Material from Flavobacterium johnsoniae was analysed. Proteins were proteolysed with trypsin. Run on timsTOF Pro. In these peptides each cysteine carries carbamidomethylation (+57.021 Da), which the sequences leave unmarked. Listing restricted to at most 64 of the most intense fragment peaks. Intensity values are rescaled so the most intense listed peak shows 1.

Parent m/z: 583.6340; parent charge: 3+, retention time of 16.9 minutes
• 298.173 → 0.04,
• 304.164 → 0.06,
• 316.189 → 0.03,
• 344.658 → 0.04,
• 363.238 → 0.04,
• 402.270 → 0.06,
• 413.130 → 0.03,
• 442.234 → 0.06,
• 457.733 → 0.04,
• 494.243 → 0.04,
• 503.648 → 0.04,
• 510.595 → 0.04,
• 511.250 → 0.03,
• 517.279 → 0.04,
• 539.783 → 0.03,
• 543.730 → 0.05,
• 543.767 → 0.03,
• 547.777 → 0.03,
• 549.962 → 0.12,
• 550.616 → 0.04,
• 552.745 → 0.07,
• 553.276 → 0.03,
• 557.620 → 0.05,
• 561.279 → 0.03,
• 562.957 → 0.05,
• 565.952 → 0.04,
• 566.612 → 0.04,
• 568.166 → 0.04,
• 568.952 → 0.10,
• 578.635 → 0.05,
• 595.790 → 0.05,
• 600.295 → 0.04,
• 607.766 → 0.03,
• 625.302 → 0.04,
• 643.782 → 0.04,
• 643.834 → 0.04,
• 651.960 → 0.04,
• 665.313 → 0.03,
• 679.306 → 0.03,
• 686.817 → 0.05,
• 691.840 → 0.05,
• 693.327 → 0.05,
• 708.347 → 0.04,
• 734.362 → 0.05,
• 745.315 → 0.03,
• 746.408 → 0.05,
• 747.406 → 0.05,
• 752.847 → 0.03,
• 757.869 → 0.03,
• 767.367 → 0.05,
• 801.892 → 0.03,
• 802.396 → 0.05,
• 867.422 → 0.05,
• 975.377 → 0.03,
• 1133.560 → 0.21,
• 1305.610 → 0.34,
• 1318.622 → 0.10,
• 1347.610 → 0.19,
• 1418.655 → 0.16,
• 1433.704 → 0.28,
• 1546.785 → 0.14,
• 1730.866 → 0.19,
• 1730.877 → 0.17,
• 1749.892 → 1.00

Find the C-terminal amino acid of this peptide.
The residue is lysine (K).

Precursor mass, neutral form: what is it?
Take the m/z, subtract 1.00728, multiply what remains by 3, and you get 1747.880 Da.

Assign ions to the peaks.
298.173: b3-18, 316.189: b3, 402.270: y4, 442.234: y8^2+, 543.767: b10-18^2+, 665.313: b12-18^2+, 708.347: y13-18^2+, 746.408: y7, 801.892: b15^2+, 802.396: b15^2+ 13C, 1133.560: y10, 1305.610: y12, 1347.610: b12, 1418.655: b13, 1433.704: y13, 1546.785: y14

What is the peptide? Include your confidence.
TTLKGDYSHTNEAIAK - 0.99